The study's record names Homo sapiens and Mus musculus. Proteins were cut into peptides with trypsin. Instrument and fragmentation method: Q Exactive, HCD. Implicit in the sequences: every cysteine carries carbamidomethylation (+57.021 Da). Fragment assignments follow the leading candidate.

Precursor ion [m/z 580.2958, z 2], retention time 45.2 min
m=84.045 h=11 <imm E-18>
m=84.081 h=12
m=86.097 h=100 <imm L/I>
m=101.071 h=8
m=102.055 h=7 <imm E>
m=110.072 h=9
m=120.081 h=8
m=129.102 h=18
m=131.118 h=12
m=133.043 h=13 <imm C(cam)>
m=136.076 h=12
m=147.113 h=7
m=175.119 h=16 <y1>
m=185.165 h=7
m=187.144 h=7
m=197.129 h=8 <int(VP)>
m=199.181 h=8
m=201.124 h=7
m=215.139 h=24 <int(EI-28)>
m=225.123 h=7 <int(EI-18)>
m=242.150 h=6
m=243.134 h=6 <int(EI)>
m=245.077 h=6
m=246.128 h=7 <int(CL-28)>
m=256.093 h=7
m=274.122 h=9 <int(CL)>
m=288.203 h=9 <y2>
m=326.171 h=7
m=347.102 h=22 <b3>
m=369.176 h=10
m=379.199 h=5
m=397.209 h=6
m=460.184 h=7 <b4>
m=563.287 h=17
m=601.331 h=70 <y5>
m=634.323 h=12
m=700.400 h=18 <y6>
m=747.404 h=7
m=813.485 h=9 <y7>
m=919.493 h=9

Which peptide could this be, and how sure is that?
ADCLVPSEIR
Match probability: 99%
Also possible: n/a